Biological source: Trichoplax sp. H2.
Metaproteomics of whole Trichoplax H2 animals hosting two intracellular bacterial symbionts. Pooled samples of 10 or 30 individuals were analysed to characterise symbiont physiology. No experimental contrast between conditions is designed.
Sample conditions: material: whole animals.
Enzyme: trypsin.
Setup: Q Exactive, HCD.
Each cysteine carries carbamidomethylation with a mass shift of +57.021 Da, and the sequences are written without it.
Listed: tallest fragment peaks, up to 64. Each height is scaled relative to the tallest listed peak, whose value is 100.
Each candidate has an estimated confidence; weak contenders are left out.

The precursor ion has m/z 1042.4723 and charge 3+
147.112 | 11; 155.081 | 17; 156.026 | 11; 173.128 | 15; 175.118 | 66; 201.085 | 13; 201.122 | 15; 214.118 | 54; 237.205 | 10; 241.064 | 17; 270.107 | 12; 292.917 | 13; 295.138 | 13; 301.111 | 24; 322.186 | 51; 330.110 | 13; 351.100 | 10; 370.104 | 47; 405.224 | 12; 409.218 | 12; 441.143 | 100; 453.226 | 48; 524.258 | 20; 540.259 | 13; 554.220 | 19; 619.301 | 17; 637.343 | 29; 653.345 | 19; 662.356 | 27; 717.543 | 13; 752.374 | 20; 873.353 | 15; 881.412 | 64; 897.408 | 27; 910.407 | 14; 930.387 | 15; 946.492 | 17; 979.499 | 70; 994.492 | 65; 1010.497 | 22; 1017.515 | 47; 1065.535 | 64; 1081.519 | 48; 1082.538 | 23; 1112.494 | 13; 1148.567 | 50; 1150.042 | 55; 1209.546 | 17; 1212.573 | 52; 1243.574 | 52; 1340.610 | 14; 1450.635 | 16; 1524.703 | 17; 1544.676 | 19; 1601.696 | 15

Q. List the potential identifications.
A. VNFCGSHAGISIGEDGPSQM(+15.99)ALEDLAMFR 99%

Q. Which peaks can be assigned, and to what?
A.
175.118	y1
322.186	y2
453.226	y3
524.258	y4
637.343	y5
752.374	y6
881.412	y7
994.492	y8
1065.535	y9
1212.573	y10
1340.610	y11
1524.703	y13
214.118	b2
873.353	b8
930.387	b9
1243.574	b12
1544.676	b15
1601.696	b16
1148.567	y10-CH4SO
1112.494	b11-H2O
155.081	GP internal
173.128	IS-CO internal
201.122	IS internal
270.107	DGP internal

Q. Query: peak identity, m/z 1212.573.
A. m/z 1212.573 is assigned as y10, that is, the last 10 residues (MALEDLAMFR), charge 1+.

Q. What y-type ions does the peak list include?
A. y1, y2, y3, y4, y5, y6, y7, y8, y9, y10, y11 and y13.

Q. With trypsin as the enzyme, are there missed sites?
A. No missed cleavages.

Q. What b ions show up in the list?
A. b2, b8, b9, b12, b15 and b16.